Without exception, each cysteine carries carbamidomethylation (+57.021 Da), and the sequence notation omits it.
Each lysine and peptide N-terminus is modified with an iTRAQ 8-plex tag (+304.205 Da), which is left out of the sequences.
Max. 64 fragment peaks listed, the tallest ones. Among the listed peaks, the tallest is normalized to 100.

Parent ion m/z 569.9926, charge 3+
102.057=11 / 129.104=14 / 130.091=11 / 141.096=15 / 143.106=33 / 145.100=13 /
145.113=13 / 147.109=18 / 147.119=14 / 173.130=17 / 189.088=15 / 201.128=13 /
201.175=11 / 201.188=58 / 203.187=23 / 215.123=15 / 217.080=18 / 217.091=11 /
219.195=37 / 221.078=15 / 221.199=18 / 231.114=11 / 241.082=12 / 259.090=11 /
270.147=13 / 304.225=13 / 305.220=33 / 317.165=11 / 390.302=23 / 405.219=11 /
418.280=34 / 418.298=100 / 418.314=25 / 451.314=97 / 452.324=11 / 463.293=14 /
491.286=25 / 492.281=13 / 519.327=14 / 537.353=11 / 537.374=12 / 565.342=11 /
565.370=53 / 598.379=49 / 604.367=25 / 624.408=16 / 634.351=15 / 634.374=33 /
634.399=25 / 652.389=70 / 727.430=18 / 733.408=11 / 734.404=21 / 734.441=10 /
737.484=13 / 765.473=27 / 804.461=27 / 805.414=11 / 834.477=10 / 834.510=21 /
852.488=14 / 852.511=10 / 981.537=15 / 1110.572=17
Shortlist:
#1 LFSLSEEFK | confident
Modified residues: only the fixed ones; Chemical formula: C66[13C]14H126N16[15N]2O22; Intensity explained: 41%; Backbone bonds with an ion: 8 of 8; Neutral mass: 1706.956 Da
Ion assignments: y1 +K 451.314, y2 +F 598.379, y3 +E 727.430, b1 +L 418.298, b2 +F 565.370, b3 +S 652.389, b4 +L 765.473, b5 +S 852.511, b6 +E 981.537, b7 +E 1110.572, b3-H2O 634.374, b5-H2O 834.510, a1 390.302, a2 537.374, a3 624.408, a4 737.484

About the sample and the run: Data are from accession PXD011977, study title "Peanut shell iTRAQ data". The sample analysed here came from Arachis hypogaea. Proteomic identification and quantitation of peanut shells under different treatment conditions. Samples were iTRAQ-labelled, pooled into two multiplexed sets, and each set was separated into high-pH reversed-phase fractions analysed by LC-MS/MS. Conditions of this sample: run type: fraction series; material: shell; extract: high-pH reversed-phase peptide fraction; itraq channels: mixed treatment conditions. Proteolytic enzyme: trypsin. The instrument was TripleTOF 5600.